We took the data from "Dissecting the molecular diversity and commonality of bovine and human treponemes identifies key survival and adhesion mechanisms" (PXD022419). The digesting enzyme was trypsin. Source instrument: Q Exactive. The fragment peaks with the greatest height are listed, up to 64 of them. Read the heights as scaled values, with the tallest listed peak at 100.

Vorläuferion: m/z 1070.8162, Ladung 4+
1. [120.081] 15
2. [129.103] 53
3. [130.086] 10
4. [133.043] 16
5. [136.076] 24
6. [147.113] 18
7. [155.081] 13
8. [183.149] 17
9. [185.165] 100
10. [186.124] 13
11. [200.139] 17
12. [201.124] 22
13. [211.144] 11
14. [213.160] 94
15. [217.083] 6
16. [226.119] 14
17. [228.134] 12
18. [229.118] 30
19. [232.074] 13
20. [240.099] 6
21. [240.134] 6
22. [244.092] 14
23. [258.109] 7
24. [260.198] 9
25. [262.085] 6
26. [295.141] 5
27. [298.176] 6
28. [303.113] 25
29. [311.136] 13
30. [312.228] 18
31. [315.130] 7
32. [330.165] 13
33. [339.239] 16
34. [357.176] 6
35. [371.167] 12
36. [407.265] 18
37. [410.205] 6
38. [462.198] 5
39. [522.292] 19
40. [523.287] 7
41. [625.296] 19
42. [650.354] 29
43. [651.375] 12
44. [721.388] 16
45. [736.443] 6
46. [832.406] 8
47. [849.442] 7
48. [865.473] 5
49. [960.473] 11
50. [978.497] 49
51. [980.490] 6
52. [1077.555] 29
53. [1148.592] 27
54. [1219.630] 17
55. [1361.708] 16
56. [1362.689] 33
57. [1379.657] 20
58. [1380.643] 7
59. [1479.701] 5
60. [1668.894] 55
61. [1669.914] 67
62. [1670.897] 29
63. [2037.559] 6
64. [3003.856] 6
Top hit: NLDTGAEVIENYDTLILSPGASPIKPPIPGINDEAIYTLR (tentative)
Precursor neutral mass: 4279.236 Da
Assignments:
1. [120.081] 15 n/a
2. [129.103] 53 n/a
3. [130.086] 10 n/a
4. [133.043] 16 n/a
5. [136.076] 24 Y immonium
6. [147.113] 18 n/a
7. [155.081] 13 n/a
8. [183.149] 17 n/a
9. [185.165] 100 n/a
10. [186.124] 13 y3-H2O++
11. [200.139] 17 a2
12. [201.124] 22 n/a
13. [211.144] 11 n/a
14. [213.160] 94 n/a
15. [217.083] 6 n/a
16. [226.119] 14 n/a
17. [228.134] 12 b2
18. [229.118] 30 n/a
19. [232.074] 13 n/a
20. [240.099] 6 n/a
21. [240.134] 6 n/a
22. [244.092] 14 n/a
23. [258.109] 7 n/a
24. [260.198] 9 n/a
25. [262.085] 6 n/a
26. [295.141] 5 n/a
27. [298.176] 6 n/a
28. [303.113] 25 n/a
29. [311.136] 13 n/a
30. [312.228] 18 n/a
31. [315.130] 7 n/a
32. [330.165] 13 n/a
33. [339.239] 16 n/a
34. [357.176] 6 n/a
35. [371.167] 12 n/a
36. [407.265] 18 n/a
37. [410.205] 6 n/a
38. [462.198] 5 n/a
39. [522.292] 19 n/a
40. [523.287] 7 n/a
41. [625.296] 19 n/a
42. [650.354] 29 n/a
43. [651.375] 12 n/a
44. [721.388] 16 n/a
45. [736.443] 6 y6
46. [832.406] 8 n/a
47. [849.442] 7 n/a
48. [865.473] 5 y7
49. [960.473] 11 n/a
50. [978.497] 49 n/a
51. [980.490] 6 y8
52. [1077.555] 29 n/a
53. [1148.592] 27 n/a
54. [1219.630] 17 n/a
55. [1361.708] 16 y12
56. [1362.689] 33 n/a
57. [1379.657] 20 n/a
58. [1380.643] 7 n/a
59. [1479.701] 5 n/a
60. [1668.894] 55 y15
61. [1669.914] 67 n/a
62. [1670.897] 29 n/a
63. [2037.559] 6 n/a
64. [3003.856] 6 n/a